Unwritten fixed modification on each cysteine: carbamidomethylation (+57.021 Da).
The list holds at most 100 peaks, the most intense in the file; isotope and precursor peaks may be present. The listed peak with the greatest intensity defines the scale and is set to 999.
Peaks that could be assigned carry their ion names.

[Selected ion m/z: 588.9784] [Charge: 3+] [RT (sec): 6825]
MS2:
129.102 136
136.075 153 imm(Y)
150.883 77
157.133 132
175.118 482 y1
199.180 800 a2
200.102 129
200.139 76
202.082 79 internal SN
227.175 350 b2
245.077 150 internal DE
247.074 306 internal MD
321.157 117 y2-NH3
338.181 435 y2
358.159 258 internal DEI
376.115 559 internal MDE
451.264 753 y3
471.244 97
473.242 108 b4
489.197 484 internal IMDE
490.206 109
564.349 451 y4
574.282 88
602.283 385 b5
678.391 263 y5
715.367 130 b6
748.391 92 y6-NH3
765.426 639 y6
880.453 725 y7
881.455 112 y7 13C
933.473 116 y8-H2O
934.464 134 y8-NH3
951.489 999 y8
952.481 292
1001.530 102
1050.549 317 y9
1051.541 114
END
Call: LIMDEIVADSNLIYR
Certainty: 0.99
Mass error: +0.3 ppm; Explained intensity: 87%; Bonds covered: 12 of 14; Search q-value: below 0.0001; Precursor neutral mass: 1763.913 Da; Order taken from the database: M3-D4

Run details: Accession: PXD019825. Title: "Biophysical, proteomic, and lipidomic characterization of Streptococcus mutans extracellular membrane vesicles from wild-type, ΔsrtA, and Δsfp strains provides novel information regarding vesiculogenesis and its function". Organism(s): Streptococcus mutans serotype C. Recorded for this sample: material: cytoplasmic membrane; medium: Terleckyj defined medium; genotype: sfp deletion. Peptides were produced with trypsin as the protease. Instrument for these spectra: Q Exactive HF.